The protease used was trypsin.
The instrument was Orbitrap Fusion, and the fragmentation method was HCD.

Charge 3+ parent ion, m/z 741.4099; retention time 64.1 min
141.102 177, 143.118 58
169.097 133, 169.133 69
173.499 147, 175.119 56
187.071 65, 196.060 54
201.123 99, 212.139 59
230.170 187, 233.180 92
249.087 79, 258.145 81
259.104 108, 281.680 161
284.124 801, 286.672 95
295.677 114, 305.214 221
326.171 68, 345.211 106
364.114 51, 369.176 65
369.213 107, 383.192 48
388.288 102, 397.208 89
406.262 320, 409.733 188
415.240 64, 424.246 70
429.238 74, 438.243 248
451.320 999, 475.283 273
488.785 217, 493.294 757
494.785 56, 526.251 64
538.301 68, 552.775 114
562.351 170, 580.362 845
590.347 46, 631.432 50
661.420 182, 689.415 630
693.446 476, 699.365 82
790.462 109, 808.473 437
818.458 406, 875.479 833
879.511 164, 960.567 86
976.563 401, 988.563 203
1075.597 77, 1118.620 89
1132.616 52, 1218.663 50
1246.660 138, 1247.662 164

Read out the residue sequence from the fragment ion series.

The precursor appears at m/z 741.4099 with charge 3+; its neutral mass is 2221.208 Da.

Series: y; read from: C-terminus; start: water plus a proton (19.018):
y1 451.320: +432.302 = K(+304.21)
y2 580.362: +129.042 = E
y3 693.446: +113.084 = L/I
y4 808.473: +115.027 = D
y5 879.511: +71.038 = A
y6 976.563: +97.052 = P
From the final y ion to the full peptide (MH+): 1245.65 = a gap, not read here

b series (read from the N-terminus; start 1.007, a proton):
b1 406.262: +405.255 = T with the terminal +304.21
b2 493.294: +87.032 = S
b3 590.347: +97.053 = P
b4 689.415: +99.068 = V
b5 818.458: +129.043 = E
b6 875.479: +57.021 = G
b7 988.563: +113.084 = L/I
b8 1075.597: +87.034 = S
b9 1132.616: +57.019 = G
b10 1246.660: +114.044 = N

Peptide: [+304.2071]-TSPVEGLSGNPADLEK[+304.2071] | calculated mass: 2221.209 Da. The mass differences alone cannot distinguish L from I.

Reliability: secure, 99%
Peak labels: 451.320: y1; 580.362: y2; 693.446: y3; 808.473: y4; 879.511: y5; 976.563: y6; 488.785: y6^2+; 406.262: b1; 493.294: b2; 590.347: b3; 689.415: b4; 818.458: b5; 875.479: b6; 988.563: b7; 1075.597: b8; 1132.616: b9; 1246.660: b10; 281.680: y2-H2O^2+; 790.462: y4-H2O; 475.283: b2-H2O; 562.351: a3; 661.420: a4; 960.567: a7; 1218.663: a10; 141.102: internal PA-CO; 169.097: internal PA; 187.071: internal EG; 201.123: internal LS; 258.145: internal GLS; 259.104: internal SGN; 284.124: internal PAD; 326.171: internal PVE; 383.192: internal PVEG; 397.208: internal PADL; 526.251: internal PADLE; 305.214: intact tag; 1247.662: b10 isotope